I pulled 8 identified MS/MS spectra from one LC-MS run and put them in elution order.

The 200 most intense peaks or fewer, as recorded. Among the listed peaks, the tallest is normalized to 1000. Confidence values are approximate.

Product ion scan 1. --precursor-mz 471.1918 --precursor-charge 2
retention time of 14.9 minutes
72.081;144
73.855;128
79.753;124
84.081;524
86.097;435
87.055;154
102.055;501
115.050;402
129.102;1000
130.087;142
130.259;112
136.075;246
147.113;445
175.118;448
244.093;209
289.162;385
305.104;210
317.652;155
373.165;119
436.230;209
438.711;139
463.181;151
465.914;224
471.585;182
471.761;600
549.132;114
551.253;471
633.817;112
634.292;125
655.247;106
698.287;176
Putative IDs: {"GGEM[Oxidation]DFNR": 0.99}
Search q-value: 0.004
Precursor neutral mass: 940.369 Da
Ions assigned: 102.055 immonium E | 551.253 y4 | 175.118 y1 | 115.050 b2 | 289.162 y2 | 436.230 y3 | 244.093 b3 | 698.287 y5 | 87.055 a2 | 634.292 y5-CH4SO

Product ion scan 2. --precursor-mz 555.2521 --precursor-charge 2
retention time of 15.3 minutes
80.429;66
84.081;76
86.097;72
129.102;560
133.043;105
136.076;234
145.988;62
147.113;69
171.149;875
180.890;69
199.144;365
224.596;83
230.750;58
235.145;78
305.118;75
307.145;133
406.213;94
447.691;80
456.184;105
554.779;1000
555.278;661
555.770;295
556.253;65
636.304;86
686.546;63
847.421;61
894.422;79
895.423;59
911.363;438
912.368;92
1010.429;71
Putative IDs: {"VVC[Carbamidomethyl]DTEVC[Carbamidomethyl]K": 0.99}
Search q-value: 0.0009
Precursor neutral mass: 1108.490 Da
Ions assigned: 171.149 a2 | 129.102 y1-H2O | 911.363 y7 | 199.144 b2 | 307.145 y2 | 456.184 y7++ | 133.043 immonium C(cam) | 406.213 y3 | 912.368 y7 isotope | 636.304 y5 | 84.081 immonium K-NH3 | 1010.429 y8 | 147.113 y1

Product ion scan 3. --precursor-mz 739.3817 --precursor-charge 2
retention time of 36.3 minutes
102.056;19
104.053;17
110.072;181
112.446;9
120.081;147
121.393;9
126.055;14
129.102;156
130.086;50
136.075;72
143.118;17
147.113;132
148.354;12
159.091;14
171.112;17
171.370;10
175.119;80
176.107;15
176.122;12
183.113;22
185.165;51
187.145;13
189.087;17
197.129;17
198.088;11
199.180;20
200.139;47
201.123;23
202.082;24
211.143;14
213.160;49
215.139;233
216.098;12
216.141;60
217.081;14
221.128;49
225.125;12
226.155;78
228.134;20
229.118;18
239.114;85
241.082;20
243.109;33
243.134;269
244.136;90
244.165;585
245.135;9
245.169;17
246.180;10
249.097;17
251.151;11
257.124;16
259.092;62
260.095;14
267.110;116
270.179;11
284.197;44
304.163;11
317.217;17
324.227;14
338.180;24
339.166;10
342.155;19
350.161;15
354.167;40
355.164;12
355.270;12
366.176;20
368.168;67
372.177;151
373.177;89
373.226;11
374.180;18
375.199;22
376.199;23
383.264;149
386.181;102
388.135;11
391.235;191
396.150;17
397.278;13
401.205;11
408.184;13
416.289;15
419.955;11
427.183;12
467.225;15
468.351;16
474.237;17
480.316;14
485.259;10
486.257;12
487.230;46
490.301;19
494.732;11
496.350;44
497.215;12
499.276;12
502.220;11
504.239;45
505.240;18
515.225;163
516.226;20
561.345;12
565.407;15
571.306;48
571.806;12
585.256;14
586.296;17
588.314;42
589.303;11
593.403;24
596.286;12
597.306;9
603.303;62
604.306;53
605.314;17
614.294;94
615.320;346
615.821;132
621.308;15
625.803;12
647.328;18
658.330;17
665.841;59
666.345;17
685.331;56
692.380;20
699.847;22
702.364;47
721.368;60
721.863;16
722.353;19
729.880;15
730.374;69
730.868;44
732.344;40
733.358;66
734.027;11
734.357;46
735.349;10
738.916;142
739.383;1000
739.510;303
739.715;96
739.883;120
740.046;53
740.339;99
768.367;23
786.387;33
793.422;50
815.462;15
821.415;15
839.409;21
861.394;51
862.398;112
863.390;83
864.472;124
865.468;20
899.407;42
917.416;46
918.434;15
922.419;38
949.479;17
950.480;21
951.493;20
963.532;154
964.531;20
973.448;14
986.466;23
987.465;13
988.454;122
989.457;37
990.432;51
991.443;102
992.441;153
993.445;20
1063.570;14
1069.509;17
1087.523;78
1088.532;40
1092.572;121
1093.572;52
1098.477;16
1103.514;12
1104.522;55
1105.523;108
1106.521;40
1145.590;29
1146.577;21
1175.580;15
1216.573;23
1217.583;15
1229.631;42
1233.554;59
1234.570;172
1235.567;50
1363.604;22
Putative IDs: {"FTHEVATMAVFPK": 0.99}
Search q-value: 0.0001
Precursor neutral mass: 1476.749 Da
Ions assigned: 739.383 precursor++ | 244.165 y2 | 615.320 y11++ | 391.235 y3 | 110.072 immonium H | 515.225 b4 | 129.102 y1-H2O | 963.532 y9 | 120.081 immonium F | 615.821 y11++ isotope | 147.113 y1 | 864.472 y8 | 988.454 b9 | 1092.572 y10 | 739.883 precursor++ isotope | 267.110 int. HE | 386.181 b3 | 614.294 b5 | 239.114 int. TH | 1087.523 b10 | 226.155 y2-H2O | 730.374 precursor-H2O++ | 368.168 b3-H2O | 665.841 y12++ | 685.331 b6 | 1093.572 y10 isotope | 130.086 y1-NH3 | 793.422 y7 | 221.128 a2 | 917.416 b8 | 487.230 a4 | 899.407 b8-H2O | 1229.631 y11 | 1088.532 b10 isotope | 989.457 b9 isotope | 338.180 y6-NH3++ | 201.123 int. EV-CO | 768.367 b7-H2O | 1216.573 b11-H2O | 865.468 y8 isotope | 366.176 int. HEV | 964.531 y9 isotope | 692.380 y6 | 516.226 b4 isotope | 490.301 y4 | 102.056 immonium E | 229.118 int. EV | 245.169 y2 isotope | 104.053 immonium M | 143.118 int. VA-CO | 171.112 int. VA | 666.345 y12++ isotope | 1069.509 b10-H2O | 586.296 a5 | 249.097 int. HE-H2O | 1217.583 b11-H2O isotope | 467.225 int. THEV | 596.286 b5-H2O | 497.215 b4-H2O | 561.345 y5 | 494.732 b9++ | 373.226 y3-H2O | 401.205 int. EVAT
Likely interfering peptide: IEELEEEVEAER (2+), giving 175.119 y1 | 243.134 b2 | 304.163 y2 | 372.177 b3 | 375.199 y3 | 485.259 b4 | 504.239 y4 | 861.394 y7 | 990.432 y8 | 1103.514 y9

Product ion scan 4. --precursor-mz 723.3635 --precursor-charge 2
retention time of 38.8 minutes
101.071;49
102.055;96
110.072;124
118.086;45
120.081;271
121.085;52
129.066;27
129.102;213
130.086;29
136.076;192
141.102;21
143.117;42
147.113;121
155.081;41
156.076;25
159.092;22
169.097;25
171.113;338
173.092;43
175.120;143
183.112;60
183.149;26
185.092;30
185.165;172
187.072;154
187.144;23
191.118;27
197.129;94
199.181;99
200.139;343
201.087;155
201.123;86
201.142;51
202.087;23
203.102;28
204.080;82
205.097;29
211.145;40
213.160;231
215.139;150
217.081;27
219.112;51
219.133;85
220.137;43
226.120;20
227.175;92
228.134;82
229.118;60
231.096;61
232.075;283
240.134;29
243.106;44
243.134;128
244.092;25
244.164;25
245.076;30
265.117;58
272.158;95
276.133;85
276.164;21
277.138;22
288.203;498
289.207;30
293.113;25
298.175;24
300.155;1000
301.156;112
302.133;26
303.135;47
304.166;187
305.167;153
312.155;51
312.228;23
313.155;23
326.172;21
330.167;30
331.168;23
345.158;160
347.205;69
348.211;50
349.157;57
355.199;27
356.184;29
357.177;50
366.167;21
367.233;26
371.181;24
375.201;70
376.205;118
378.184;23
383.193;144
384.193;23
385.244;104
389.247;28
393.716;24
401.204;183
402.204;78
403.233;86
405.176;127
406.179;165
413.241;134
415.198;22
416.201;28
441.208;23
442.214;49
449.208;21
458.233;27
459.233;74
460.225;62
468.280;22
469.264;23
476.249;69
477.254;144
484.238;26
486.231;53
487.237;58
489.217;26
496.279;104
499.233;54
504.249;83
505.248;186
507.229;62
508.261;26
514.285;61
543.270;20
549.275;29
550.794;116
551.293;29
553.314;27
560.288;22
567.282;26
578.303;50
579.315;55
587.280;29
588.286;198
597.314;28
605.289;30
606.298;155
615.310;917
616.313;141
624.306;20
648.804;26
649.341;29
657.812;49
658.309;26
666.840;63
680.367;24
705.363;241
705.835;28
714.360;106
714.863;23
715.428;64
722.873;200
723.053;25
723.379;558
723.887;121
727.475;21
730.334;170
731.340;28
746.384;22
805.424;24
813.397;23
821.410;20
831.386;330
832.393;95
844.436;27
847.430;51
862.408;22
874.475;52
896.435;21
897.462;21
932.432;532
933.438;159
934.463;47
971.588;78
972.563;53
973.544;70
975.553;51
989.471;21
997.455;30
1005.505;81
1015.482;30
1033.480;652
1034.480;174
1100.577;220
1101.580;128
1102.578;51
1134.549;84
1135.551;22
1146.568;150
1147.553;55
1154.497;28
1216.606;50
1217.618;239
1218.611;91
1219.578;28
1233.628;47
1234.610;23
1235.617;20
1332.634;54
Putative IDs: {"LGELTTTDPDDLR": 0.90}
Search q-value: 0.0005
Precursor neutral mass: 1444.712 Da
Ions assigned: 300.155 b3 | 615.310 y5 | 1033.480 y9 | 932.432 y8 | 288.203 y2 | 171.113 b2 | 831.386 y7 | 401.204 int. GELT | 1034.480 y9 isotope | 730.334 y6 | 933.438 y8 isotope | 1146.568 y10 | 175.120 y1 | 616.313 y5 isotope | 413.241 b4 | 301.156 b3 isotope | 714.360 precursor-H2O++ | 496.279 b5-H2O | 385.244 a4 | 102.055 immonium E | 272.158 a3 | 832.393 y7 isotope | 403.233 y3 | 402.204 int. GELT isotope | 514.285 b5 | 1332.634 y12 | 657.812 y12-H2O++ | 143.117 a2 | 289.207 y2 isotope | 1015.482 y9-H2O | 731.340 y6 isotope | 416.201 y7++ | 658.309 y12-H2O++ isotope | 714.863 precursor-H2O++ isotope | 813.397 b8-H2O

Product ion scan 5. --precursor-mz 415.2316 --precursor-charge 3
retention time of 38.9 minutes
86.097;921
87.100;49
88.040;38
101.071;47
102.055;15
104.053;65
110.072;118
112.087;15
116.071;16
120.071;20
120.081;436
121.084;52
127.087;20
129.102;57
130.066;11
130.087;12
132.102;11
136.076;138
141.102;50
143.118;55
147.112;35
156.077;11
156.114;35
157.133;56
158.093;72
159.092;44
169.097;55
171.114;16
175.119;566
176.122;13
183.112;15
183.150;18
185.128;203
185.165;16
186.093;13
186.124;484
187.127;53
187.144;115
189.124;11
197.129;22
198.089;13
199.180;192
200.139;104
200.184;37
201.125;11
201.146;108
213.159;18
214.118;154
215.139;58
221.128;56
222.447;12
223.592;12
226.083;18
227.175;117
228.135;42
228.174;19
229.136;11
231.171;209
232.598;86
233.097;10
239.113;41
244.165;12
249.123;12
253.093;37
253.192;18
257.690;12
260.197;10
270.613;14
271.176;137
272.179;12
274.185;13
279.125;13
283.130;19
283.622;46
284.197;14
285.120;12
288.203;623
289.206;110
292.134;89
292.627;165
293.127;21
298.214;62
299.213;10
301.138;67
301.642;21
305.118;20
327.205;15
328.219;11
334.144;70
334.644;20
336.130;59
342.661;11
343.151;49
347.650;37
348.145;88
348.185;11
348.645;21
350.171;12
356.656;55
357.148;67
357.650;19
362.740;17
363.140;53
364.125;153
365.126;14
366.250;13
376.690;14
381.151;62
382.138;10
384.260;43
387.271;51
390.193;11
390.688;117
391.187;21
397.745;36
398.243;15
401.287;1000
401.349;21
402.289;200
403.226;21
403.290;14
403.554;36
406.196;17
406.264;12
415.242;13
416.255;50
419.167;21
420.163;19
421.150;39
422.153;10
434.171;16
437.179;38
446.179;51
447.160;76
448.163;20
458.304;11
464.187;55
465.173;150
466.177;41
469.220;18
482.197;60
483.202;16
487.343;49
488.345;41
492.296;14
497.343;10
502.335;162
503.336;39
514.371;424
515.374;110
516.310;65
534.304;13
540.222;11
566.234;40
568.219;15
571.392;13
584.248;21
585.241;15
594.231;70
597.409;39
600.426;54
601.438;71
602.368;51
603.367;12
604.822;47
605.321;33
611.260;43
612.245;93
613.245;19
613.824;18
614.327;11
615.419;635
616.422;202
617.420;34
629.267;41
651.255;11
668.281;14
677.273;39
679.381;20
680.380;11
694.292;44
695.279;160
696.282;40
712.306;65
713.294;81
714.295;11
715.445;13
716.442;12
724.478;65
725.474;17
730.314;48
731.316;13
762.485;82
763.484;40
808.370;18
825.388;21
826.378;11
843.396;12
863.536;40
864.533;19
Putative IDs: {"QDHTFTLILR": 0.99}
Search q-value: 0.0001
Precursor neutral mass: 1242.673 Da
Ions assigned: 401.287 y3 | 86.097 immonium L/I | 615.419 y5 | 288.203 y2 | 175.119 y1 | 120.081 immonium F | 514.371 y4 | 616.422 y5 isotope | 402.289 y3 isotope | 199.180 int. LI-CO | 364.125 b3-NH3 | 465.173 b4-NH3 | 271.176 y2-NH3 | 110.072 immonium H | 227.175 int. LI | 187.144 int. TL-CO | 515.374 y4 isotope | 289.206 y2 isotope | 201.146 y3++ | 612.245 b5-NH3 | 232.598 b4-H2O++ | 762.485 y6 | 713.294 b6-NH3 | 158.093 y1-NH3 | 357.148 b6-NH3++ | 712.306 b6-H2O | 381.151 b3 | 482.197 b4 | 215.139 int. TL | 221.128 int. TF-CO | 356.656 b6-H2O++ | 464.187 b4-H2O | 363.140 b3-H2O | 121.084 immonium F isotope | 87.100 immonium L/I isotope | 730.314 b6 | 101.071 a1 | 611.260 b5-H2O | 384.260 y3-NH3 | 466.177 b4-NH3 isotope | 629.267 b5 | 239.113 int. HT | 863.536 y7 | 763.484 y6 isotope | 597.409 y5-H2O | 88.040 immonium D | 200.184 int. LI-CO isotope | 253.093 int. DH | 617.420 y5 2nd isotope | 197.129 int. TL-H2O | 825.388 b7-H2O | 357.650 b6-NH3++ isotope | 613.245 b5-NH3 isotope | 864.533 y7 isotope | 226.083 b2-H2O | 483.202 b4 isotope | 112.087 immonium R-NH3 | 403.290 y3 2nd isotope | 365.126 b3-NH3 isotope | 176.122 y1 isotope | 731.316 b6 isotope | 272.179 y2-NH3 isotope | 350.171 int. TFT | 843.396 b7 | 249.123 int. TF | 257.690 y4++ | 714.295 b6-NH3 isotope | 826.378 b7-NH3 | 497.343 y4-NH3 | 233.097 b4-H2O++ isotope

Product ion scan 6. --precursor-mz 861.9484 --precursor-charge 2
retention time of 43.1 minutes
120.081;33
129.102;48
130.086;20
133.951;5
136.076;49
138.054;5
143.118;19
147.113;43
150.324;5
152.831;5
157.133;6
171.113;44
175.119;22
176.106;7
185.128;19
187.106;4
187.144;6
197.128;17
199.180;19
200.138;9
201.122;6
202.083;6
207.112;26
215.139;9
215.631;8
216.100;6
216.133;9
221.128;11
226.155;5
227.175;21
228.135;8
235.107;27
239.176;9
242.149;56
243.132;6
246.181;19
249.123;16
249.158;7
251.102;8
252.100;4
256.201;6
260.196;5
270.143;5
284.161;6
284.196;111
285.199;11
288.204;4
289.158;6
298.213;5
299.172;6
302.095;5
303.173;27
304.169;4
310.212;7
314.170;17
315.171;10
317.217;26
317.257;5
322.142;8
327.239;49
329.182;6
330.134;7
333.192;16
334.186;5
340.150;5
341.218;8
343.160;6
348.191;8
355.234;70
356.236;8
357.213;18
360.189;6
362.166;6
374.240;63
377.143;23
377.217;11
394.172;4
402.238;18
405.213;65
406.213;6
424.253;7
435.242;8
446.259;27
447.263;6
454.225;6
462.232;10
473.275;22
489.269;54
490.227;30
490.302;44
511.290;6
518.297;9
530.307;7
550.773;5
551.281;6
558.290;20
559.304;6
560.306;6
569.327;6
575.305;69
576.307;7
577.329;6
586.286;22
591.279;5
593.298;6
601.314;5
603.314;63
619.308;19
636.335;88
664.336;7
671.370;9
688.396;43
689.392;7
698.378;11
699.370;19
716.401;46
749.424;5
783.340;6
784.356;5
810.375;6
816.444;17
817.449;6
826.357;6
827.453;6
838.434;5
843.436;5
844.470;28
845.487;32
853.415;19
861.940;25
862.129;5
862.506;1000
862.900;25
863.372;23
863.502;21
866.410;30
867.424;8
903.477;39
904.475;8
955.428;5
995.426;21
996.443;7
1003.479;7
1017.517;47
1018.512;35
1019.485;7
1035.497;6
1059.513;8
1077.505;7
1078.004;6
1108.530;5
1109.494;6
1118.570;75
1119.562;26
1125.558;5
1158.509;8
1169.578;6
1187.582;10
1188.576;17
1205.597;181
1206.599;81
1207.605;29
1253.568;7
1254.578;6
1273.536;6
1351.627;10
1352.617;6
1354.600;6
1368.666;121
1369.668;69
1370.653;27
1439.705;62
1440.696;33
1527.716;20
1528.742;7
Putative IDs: {"LGIAYSTNSQIEEAVK": 0.99}
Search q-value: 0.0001
Precursor neutral mass: 1721.882 Da
Ions assigned: 1205.597 y11 | 1368.666 y12 | 284.196 b3 | 1206.599 y11 isotope | 1118.570 y10 | 355.234 b4 | 1369.668 y12 isotope | 575.305 y5 | 405.213 int. GIAY | 1439.705 y13 | 242.149 int. QI | 327.239 a4 | 136.076 immonium Y | 129.102 y1-H2O | 1017.517 y9 | 171.113 b2 | 490.302 a5 | 688.396 y6 | 147.113 y1 | 903.477 y8 | 1018.512 y9 isotope | 1207.605 y11 2nd isotope | 446.259 y4 | 235.107 int. AY | 317.217 y3 | 207.112 int. AY-CO | 130.086 y1-NH3 | 143.118 a2 | 246.181 y2 | 185.128 int. IA | 816.444 y7 | 1188.576 y11-NH3 | 285.199 b3 isotope | 1187.582 y11-H2O | 1351.627 y12-NH3 | 215.139 int. IE-CO | 518.297 b5 | 671.370 y6-NH3 | 251.102 int. YS | 356.236 b4 isotope | 322.142 int. AYS | 904.475 y8 isotope | 348.191 int. IAY | 576.307 y5 isotope | 256.201 a3 | 157.133 int. IA-CO | 1035.497 b10 | 551.281 y10-NH3++ | 216.100 int. TN | 243.132 int. IE | 447.263 y4 isotope | 406.213 int. GIAY isotope | 817.449 y7 isotope | 329.182 int. SQI | 202.083 int. NS

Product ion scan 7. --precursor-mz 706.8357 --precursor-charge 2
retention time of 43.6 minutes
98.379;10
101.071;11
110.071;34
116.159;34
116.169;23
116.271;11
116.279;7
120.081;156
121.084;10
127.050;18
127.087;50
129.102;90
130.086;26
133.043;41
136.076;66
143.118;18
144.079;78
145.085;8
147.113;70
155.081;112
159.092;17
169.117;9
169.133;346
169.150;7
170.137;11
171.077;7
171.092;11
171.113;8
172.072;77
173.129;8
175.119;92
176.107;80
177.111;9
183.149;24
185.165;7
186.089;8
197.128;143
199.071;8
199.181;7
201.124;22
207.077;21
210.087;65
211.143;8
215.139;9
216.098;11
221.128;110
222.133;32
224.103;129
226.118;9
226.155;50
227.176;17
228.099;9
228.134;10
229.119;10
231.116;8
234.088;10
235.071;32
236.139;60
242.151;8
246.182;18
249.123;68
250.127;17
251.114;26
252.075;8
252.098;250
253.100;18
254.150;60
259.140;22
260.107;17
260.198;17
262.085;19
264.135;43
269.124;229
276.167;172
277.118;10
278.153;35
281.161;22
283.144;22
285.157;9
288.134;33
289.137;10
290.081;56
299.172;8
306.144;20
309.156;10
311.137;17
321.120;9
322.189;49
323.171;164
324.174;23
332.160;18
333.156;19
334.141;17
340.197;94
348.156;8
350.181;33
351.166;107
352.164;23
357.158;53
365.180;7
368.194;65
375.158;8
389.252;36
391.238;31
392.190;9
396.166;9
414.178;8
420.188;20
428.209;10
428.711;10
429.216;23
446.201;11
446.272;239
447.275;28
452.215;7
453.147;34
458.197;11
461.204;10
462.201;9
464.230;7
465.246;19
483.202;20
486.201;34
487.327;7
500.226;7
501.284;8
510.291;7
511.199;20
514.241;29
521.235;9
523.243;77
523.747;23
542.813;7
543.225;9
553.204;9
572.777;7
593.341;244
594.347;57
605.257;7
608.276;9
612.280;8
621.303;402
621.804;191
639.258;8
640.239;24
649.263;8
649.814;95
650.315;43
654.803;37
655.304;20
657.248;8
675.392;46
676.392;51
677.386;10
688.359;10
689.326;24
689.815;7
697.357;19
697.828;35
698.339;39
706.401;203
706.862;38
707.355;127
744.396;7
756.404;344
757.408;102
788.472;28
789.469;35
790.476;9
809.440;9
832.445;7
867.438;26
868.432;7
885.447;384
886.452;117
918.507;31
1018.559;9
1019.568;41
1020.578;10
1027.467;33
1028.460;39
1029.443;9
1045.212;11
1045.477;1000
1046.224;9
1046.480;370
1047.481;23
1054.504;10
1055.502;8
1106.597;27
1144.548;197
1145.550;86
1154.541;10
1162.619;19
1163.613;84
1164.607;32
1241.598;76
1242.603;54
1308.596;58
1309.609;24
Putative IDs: {"NGPVC[Carbamidomethyl]EYFGITR": 0.99}
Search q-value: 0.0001
Precursor neutral mass: 1411.657 Da
Ions assigned: 1045.477 y8 | 621.303 y10++ | 885.447 y7 | 1046.480 y8 isotope | 169.133 int. PV-CO | 756.404 y6 | 252.098 b3-NH3 | 593.341 y5 | 446.272 y4 | 269.124 b3 | 1144.548 y9 | 621.804 y10++ isotope | 276.167 y2 | 120.081 immonium F | 197.128 int. PV | 886.452 y7 isotope | 155.081 int. GP | 351.166 b4-NH3 | 757.408 y6 isotope | 649.814 y11++ | 340.197 a4 | 175.119 y1 | 1145.550 y9 isotope | 144.079 a2 | 172.072 b2 | 523.243 y8++ | 1241.598 y10 | 136.076 immonium Y | 368.194 b4 | 254.150 int. GPV | 594.347 y5 isotope | 290.081 int. C[Carbamidomethyl]E | 1242.603 y10 isotope | 357.158 int. PVC[Carbamidomethyl] | 127.087 int. GP-CO | 650.315 y11++ isotope | 133.043 immonium C(cam) | 1028.460 y8-NH3 | 389.252 y3 | 697.828 precursor-H2O++ | 453.147 int. C[Carbamidomethyl]EY | 486.201 int. PVC[Carbamidomethyl]E | 1027.467 y8-H2O | 350.181 b4-H2O | 514.241 y8-H2O++ | 447.275 y4 isotope | 251.114 b3-H2O | 867.438 y7-H2O | 640.239 b6-NH3 | 1047.481 y8 2nd isotope | 523.747 y8++ isotope | 283.144 int. YF-CO | 259.140 y2-NH3 | 511.199 b5-NH3 | 262.085 int. C[Carbamidomethyl]E-CO | 253.100 b3-NH3 isotope | 143.118 int. GI-CO | 260.107 int. VC[Carbamidomethyl] | 311.137 int. YF | 170.137 int. PV-CO isotope | 121.084 immonium F isotope | 215.139 int. IT | 649.263 int. PVC[Carbamidomethyl]EY | 171.113 int. GI | 639.258 b6-H2O | 414.178 int. GPVC[Carbamidomethyl] | 572.777 y9++

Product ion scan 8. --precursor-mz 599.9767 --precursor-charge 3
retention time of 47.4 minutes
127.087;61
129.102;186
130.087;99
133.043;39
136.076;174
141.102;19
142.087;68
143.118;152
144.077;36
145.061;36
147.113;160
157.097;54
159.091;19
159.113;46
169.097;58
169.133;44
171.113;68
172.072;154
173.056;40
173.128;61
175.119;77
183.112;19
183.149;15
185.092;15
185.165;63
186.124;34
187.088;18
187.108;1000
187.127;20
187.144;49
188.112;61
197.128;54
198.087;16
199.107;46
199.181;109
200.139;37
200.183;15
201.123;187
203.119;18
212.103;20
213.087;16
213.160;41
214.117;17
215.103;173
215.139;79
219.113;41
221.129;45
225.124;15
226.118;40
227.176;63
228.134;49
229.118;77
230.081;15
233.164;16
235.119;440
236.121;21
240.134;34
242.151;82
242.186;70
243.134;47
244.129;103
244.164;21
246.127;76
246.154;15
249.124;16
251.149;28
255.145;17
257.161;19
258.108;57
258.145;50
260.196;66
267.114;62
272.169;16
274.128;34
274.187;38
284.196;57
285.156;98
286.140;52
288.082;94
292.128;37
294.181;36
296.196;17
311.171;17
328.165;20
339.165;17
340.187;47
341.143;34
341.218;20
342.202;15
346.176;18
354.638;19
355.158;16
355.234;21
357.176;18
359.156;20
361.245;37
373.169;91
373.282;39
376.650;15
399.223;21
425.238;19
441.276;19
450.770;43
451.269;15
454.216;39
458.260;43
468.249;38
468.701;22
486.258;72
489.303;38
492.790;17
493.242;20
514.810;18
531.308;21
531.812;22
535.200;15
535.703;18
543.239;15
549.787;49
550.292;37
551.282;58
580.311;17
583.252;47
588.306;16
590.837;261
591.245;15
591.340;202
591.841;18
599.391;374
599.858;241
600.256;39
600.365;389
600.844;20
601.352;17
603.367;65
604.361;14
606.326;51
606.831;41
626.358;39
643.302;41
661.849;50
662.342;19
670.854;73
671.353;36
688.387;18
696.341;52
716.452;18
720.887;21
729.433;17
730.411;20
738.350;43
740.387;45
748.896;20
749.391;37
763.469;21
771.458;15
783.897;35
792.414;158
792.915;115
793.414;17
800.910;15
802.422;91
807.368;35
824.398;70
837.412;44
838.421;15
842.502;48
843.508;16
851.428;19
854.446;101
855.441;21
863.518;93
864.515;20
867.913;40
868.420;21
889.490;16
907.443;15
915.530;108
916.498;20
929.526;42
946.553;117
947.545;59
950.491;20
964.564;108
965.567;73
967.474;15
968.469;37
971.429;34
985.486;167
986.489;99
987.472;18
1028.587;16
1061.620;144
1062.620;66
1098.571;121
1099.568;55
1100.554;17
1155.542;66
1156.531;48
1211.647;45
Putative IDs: {"DVSGVELLMNNHQTLK": 0.99}
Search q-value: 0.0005
Precursor neutral mass: 1796.908 Da
Ions assigned: 187.108 a2 | 129.102 y1-H2O | 215.103 b2 | 985.486 y8 | 147.113 y1 | 792.414 y14++ | 1098.571 y9 | 792.915 y14++ isotope | 244.129 int. VSG | 854.446 y7 | 130.087 y1-NH3 | 986.489 y8 isotope | 373.169 int. SGVE | 670.854 y11++ | 242.186 y2-H2O | 1155.542 b11-NH3 | 260.196 y2 | 188.112 a2 isotope | 1099.568 y9 isotope | 286.140 int. GVE | 606.326 y10++ | 661.849 y11-H2O++ | 549.787 y9++ | 740.387 y13-NH3++ | 1211.647 y10 | 837.412 y7-NH3 | 606.831 y10++ isotope | 226.118 int. VSG-H2O | 626.358 y5 | 489.303 y4 | 550.292 y9++ isotope | 361.245 y3 | 968.469 y8-NH3 | 671.353 y11++ isotope | 783.897 y14-NH3++ | 341.143 b4-H2O | 399.223 int. GVEL | 359.156 b4 | 748.896 y13++ | 493.242 y8++ | 662.342 y11-NH3++ | 793.414 y14++ 2nd isotope | 342.202 int. VEL | 967.474 y8-H2O | 838.421 y7-NH3 isotope

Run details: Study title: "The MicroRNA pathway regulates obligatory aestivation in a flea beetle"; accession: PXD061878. The sample was taken from Psylliodes chrysocephalus. The sample: material: whole body, adult females (pool of 4). The digest was prepared with trypsin. Instrument: Q Exactive; fragmentation: HCD.